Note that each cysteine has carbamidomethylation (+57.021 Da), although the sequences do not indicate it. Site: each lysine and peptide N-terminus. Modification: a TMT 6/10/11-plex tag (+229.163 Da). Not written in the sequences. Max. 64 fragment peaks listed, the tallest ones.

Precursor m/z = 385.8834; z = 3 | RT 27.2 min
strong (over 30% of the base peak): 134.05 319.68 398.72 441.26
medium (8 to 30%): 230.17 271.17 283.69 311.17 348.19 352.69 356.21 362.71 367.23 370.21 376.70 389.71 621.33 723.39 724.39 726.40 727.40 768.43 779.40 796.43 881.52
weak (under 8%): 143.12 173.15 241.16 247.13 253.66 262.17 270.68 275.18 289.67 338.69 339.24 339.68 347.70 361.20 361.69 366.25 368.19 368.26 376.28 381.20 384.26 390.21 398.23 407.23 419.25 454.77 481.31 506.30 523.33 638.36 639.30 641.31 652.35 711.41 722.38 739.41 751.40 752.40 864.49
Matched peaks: y1+ +D 134.05, y2+ +L 247.13, b1+ +H 367.23, b2+ +R 523.33, b2++ 262.17, b3+ +D 638.36, b3++ 319.68, b4+ +T 739.41, b4++ 370.21, b5+ +G 796.43, b5++ 398.72, b2-NH3+ 506.30, b2-NH3++ 253.66, b3-NH3+ 621.33, b3-NH3++ 311.17, b4-NH3+ 722.38, b4-H2O++ 361.20, b4-NH3++ 361.69, b5-NH3+ 779.40, b5-H2O++ 389.71, b5-NH3++ 390.21, a1+ 339.24, a4+ 711.41, a5+ 768.43, whole tag 230.17
Call: HRDTGILD (confident, 99%)
Modified residues: only the fixed ones
Elemental formula: C46[13C]4H83N14[15N]O16
Calculated mass: 1154.6247 Da
Share of listed intensity explained: 50%
Bond coverage: 7 of 7
Species: Mus musculus
Precursor neutral mass: 1154.628 Da
Termini: one end was not made by the enzyme
Residues whose order the peaks leave open: none

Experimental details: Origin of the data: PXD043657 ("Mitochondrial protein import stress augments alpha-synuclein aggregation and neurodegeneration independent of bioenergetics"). The specimen is from Mus musculus. The sample: material: spinal cord, Triton X-100 insoluble fraction; extract: 0.5% Triton X-100 insoluble fraction. The protease used was trypsin. Run on Orbitrap Fusion Lumos.